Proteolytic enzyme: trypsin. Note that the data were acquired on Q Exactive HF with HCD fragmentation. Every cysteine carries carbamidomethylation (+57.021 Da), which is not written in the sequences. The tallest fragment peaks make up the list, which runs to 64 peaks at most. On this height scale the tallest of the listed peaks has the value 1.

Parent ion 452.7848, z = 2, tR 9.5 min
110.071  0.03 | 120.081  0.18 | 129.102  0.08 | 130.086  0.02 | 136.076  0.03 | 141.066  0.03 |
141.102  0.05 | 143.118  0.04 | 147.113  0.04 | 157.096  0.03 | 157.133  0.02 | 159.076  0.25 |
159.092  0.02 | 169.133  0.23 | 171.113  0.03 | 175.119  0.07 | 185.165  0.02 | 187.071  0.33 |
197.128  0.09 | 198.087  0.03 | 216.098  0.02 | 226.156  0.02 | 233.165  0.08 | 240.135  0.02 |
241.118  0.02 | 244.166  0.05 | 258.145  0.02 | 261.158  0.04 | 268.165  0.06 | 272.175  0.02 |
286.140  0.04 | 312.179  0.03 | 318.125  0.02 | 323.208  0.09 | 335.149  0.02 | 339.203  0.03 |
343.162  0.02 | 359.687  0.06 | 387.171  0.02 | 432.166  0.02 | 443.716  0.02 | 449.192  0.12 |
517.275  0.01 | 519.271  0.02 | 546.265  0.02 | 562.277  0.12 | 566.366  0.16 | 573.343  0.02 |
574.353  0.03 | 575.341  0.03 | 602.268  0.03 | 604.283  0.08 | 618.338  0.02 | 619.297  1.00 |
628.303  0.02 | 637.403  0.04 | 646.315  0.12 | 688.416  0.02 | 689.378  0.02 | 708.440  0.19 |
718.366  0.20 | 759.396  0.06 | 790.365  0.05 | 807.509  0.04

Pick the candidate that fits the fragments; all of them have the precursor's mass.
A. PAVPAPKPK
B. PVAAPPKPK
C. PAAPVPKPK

Best fit: B
Matched fragment ions of the b and y series: 5 for A, 9 for B and 4 for C.

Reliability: 0.99
Fragment annotation: 169.133 [a(2)], 708.440 [y(7)], 566.366 [y(5)], 197.128 [b(2)], 323.208 [internal PPK], 129.102 [y(1)-H2O], 268.165 [b(3)], 244.166 [y(2)], 807.509 [y(8)], 147.113 [y(1)], 637.403 [y(6)], 339.203 [b(4)], 240.135 [internal AAP], 226.156 [y(2)-H2O], 130.086 [y(1)-NH3]